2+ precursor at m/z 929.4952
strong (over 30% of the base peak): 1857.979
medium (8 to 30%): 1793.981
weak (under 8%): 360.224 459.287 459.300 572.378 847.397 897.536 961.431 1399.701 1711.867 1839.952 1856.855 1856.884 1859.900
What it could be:
1. M(ox)KGLQSGENPDLIVNVK, 90%
PTMs: oxidation on M1
Molecular formula: C79H136N22O27S
Calculated mass: 1856.9666 Da
Error: +5.0 ppm
Cleavages seen: 6 of 16
Precursor neutral mass: 1856.976 Da
Marked peaks: y3 (360.224); y4 (459.287); y5 (572.378); b8 (847.397); y8 (897.536); b9 (961.431); b13 (1399.701); b16 (1711.867); p (1857.979)

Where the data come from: Species sampled: Chryseobacterium nematophagum. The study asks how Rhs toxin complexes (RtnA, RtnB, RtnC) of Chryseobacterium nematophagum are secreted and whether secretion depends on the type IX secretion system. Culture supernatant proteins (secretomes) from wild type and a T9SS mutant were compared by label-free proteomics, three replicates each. Recorded for this sample: material: culture supernatant (secreted proteins); time: overnight culture; extract: TCA precipitation. Proteolysis was carried out with trypsin. Spectra were acquired on timsTOF HT.